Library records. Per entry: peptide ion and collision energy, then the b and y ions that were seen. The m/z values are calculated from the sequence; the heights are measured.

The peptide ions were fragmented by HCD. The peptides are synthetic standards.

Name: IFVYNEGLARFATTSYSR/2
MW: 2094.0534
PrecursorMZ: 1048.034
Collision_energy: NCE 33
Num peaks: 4
175.119 40 y(1)
261.160 100 b(2)
360.228 40 b(3)
665.349 80 y(12)^2

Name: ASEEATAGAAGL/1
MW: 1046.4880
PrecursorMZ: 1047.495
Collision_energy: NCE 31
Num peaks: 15
159.076 9 b(2)
189.123 13 y(2)
260.160 19 y(3)
288.119 15 b(3)
388.219 15 y(5)
417.162 100 b(4)
459.256 39 y(6)
488.199 67 b(5)
560.304 25 y(7)
589.246 48 b(6)
660.284 36 b(7)
717.305 78 b(8)
788.342 98 b(9)
859.379 30 b(10)
916.401 15 b(11)

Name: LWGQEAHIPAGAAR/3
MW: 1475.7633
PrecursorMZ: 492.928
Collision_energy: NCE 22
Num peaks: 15
271.656 8 y(6)^2
300.171 17 b(2)
374.215 1 y(4)
411.698 6 b(7)^2
432.246 2 y(9)^2
468.240 6 b(8)^2
496.767 2 y(10)^2
542.305 25 y(6)
560.797 2 y(11)^2
589.307 100 y(12)^2
655.389 2 y(7)
682.347 28 y(13)^2
792.448 1 y(8)
822.389 5 b(7)
935.473 2 b(8)

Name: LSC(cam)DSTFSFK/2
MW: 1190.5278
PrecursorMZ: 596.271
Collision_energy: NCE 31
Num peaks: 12
147.113 36 y(1)
201.123 42 b(2)
294.181 22 y(2)
381.213 38 y(3)
496.213 24 y(8)^2
528.282 37 y(4)
539.729 5 y(9)^2
629.329 14 y(5)
716.361 68 y(6)
831.388 64 y(7)
991.419 85 y(8)
1078.451 100 y(9)

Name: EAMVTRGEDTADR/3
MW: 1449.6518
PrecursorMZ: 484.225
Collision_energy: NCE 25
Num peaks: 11
175.119 7 y(1)
201.087 5 b(2)
361.183 5 y(3)
460.215 9 y(8)^2
462.231 8 y(4)
510.739 100 y(9)^2
560.273 63 y(10)^2
577.258 7 y(5)
625.793 41 y(11)^2
661.312 5 y(12)^2
763.322 2 y(7)

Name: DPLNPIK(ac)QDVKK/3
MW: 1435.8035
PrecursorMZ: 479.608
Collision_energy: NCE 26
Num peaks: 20
147.113 6 y(1)
213.087 17 b(2)
275.208 3 y(2)
326.171 10 b(3)
374.276 6 y(3)
394.237 5 y(6)^2
410.732 2 b(7)^2
440.214 15 b(4)
450.779 4 y(7)^2
489.303 6 y(4)
499.306 100 y(8)^2
537.267 5 b(5)
556.327 59 y(9)^2
612.869 38 y(10)^2
617.362 13 y(5)
650.351 4 b(6)
661.396 7 y(11)^2
787.467 23 y(6)
900.551 3 y(7)
997.604 9 y(8)

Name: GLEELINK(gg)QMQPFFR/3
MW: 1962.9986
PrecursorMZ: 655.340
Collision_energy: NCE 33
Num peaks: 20
171.113 20 b(2)
175.119 12 y(1)
283.658 5 y(4)^2
300.155 9 b(3)
322.187 8 y(2)
429.198 10 b(4)
469.256 8 y(3)
542.282 9 b(5)
566.309 100 y(4)
598.306 11 y(8)^2
694.367 29 y(5)
711.869 5 y(10)^2
768.411 3 y(11)^2
769.409 2 b(7)
825.408 33 y(6)
832.932 2 y(12)^2
953.466 26 y(7)
1011.547 3 b(8)
1195.604 8 y(8)
1309.647 11 y(9)

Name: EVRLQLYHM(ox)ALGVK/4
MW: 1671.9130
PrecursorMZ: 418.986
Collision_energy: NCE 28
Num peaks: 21
147.113 51 y(1)
244.166 9 y(5)^2
246.181 7 y(2)
303.203 60 y(3)
349.860 4 y(9)^3
386.213 65 y(7)^2
416.287 11 y(4)
467.744 100 y(8)^2
482.275 19 y(12)^3
487.324 16 y(5)
515.297 11 y(13)^3
520.288 4 b(8)^2
524.286 51 y(9)^2
588.316 5 y(10)^2
593.805 2 b(9)^2
626.362 4 b(5)
629.324 4 b(10)^2
634.359 26 y(6)
714.377 2 b(12)^2
771.418 18 y(7)
934.482 4 y(8)

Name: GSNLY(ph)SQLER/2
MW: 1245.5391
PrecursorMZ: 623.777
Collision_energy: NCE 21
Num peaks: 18
145.061 3 b(2)
175.119 14 y(1)
259.104 24 b(3)
304.162 19 y(2)
372.188 28 b(4)
417.246 13 y(3)
494.729 11 y(7)^2
545.304 8 y(4)
551.750 59 y(8)^2
595.266 7 y(9)^2
632.336 55 y(5)
702.249 3 b(6)
830.308 4 b(7)
875.366 100 y(6)
943.392 7 b(8)
988.450 28 y(7)
1072.435 6 b(9)
1102.493 4 y(8)

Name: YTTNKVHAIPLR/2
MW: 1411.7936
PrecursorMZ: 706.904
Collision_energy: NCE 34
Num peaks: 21
175.119 23 y(1)
265.118 10 b(2)
288.203 2 y(2)
353.722 7 y(6)^2
385.256 41 y(3)
467.303 5 y(8)^2
480.209 4 b(4)
498.340 13 y(4)
524.325 7 y(9)^2
569.377 33 y(5)
574.849 14 y(10)^2
608.304 5 b(5)
625.372 11 y(11)^2
706.436 100 y(6)
805.504 53 y(7)
844.431 5 b(7)
915.468 3 b(8)
933.599 15 y(8)
1028.552 6 b(9)
1047.642 10 y(9)
1148.690 14 y(10)

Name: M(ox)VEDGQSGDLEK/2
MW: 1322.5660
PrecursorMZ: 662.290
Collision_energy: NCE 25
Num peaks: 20
147.113 12 y(1)
247.111 52 b(2)
276.155 12 y(2)
376.154 36 b(3)
389.239 9 y(3)
491.181 15 b(4)
504.266 3 y(4)
539.238 3 y(10)^2
561.288 15 y(5)
588.773 3 y(11)^2
648.320 33 y(6)
676.261 6 b(6)
776.378 9 y(7)
833.400 45 y(8)
935.341 6 b(9)
948.427 73 y(9)
1048.425 6 b(10)
1077.469 100 y(10)
1176.538 9 y(11)
1177.468 6 b(11)

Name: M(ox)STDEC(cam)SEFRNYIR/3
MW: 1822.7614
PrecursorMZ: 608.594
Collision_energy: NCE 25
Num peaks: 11
235.075 26 b(2)
336.122 2 b(3)
434.743 14 y(6)^2
499.264 6 y(7)^2
542.780 22 y(8)^2
565.309 2 y(4)
622.796 34 y(9)^2
687.317 33 y(10)^2
744.830 56 y(11)^2
795.354 100 y(12)^2
838.870 52 y(13)^2

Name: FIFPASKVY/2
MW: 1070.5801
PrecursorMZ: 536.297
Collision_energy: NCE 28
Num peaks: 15
182.081 9 y(1)
261.160 89 b(2)
281.150 2 y(2)
332.687 48 y(6)^2
406.221 59 y(7)^2
408.228 9 b(3)
409.245 6 y(3)
462.763 1 y(8)^2
496.277 9 y(4)
567.314 15 y(5)
664.366 100 y(6)
791.445 2 b(7)
811.435 71 y(7)
890.513 6 b(8)
924.519 2 y(8)